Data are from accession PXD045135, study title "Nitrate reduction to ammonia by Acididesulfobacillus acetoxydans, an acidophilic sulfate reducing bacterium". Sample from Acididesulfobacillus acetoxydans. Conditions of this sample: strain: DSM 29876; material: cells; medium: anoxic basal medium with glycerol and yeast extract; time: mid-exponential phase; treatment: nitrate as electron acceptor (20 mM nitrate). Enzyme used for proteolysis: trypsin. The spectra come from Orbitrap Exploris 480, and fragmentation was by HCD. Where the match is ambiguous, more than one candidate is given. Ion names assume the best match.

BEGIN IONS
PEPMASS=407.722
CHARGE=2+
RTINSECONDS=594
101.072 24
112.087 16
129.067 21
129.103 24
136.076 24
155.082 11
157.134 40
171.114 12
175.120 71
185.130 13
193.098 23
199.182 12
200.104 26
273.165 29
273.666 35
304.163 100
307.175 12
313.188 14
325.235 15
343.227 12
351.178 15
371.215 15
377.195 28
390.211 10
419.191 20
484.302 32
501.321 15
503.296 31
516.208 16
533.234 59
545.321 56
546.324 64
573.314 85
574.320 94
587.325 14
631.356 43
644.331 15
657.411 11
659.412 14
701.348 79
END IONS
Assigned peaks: 175.120 [y1+], 644.331 [y5+], 701.348 [y6+], 351.178 [y6++], 171.114 [b2+], 112.087 [immonium R-NH3]
Matches:
1. IGANFHR	high, 85%
Chemical formula: C36H55N13O9; Monoisotopic mass: 813.4246 Da; Share of listed intensity explained: 17%; Bonds covered: 3 of 6; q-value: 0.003; Protein: Aldehyde oxidase and xanthine dehydrogenase, a/b hammerhead domain protein (DEACI_0286, A0A8S0WR06); Residues: 162-168; Termini: one end was not made by the enzyme; Order taken from the database: A3-H6